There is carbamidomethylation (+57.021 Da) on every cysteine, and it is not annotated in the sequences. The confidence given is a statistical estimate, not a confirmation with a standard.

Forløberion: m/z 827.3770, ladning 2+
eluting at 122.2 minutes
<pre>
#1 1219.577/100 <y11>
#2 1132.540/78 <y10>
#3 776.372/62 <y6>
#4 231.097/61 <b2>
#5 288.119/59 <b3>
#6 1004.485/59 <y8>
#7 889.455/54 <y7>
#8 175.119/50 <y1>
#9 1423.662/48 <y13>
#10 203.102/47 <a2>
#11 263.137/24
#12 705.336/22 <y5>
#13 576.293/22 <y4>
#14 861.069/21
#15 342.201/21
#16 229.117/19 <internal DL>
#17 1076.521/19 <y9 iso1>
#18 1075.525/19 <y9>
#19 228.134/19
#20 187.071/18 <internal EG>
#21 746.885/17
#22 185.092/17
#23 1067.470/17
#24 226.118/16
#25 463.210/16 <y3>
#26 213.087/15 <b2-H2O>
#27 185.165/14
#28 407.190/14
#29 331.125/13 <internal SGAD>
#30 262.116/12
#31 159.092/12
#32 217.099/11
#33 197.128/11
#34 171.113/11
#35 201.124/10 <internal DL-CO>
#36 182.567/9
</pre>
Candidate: TEGFSGADLAELCQR
Probability correct: 99%
Modified residues: only the fixed ones | Monoisotopic mass: 1652.7464 Da | Precursor mass error: -4.2 ppm | Intensity explained: 76% | Bonds covered: 12 of 14 | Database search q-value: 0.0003 | Order taken from the database: T1-E2, C13-Q14

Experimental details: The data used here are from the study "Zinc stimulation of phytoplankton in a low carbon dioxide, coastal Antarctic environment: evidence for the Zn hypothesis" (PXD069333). The enzyme used for digestion was trypsin. The mass spectrometer was Orbitrap Fusion.